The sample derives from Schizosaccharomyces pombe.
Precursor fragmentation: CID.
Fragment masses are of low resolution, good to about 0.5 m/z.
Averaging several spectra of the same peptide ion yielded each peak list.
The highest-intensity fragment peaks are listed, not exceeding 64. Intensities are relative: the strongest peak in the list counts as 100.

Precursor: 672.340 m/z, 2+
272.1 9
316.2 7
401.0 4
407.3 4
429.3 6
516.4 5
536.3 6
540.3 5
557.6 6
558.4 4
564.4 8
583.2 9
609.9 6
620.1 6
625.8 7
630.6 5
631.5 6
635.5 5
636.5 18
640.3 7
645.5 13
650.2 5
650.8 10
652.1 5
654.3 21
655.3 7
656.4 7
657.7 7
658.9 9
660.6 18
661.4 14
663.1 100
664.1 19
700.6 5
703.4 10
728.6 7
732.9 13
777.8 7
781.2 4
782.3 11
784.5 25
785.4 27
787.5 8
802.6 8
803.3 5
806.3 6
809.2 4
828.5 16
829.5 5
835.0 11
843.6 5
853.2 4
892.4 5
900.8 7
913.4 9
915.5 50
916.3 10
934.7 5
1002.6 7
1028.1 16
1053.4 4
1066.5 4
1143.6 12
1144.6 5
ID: LSDLSYEEFLK [0.99]
Theoretical neutral mass: 1342.6656 Da
Intensity explained: 32%
Backbone bonds with an ion: 6 of 10
Source protein: Uncharacterized transcriptional regulatory protein C105.03c (SPAC105.03c, Q9P7H9)
Protein positions: 163-173
Labelled peaks: y3 at 407.3, y4 at 536.3, y6 at 828.5, y7 at 915.5, y9 at 1143.6, b3 at 316.2, b4 at 429.3, b5 at 516.4, b9-H2O at 1066.5, precursor-H2O 2+ at 663.1, y6 13C at 829.5, y9 13C at 1144.6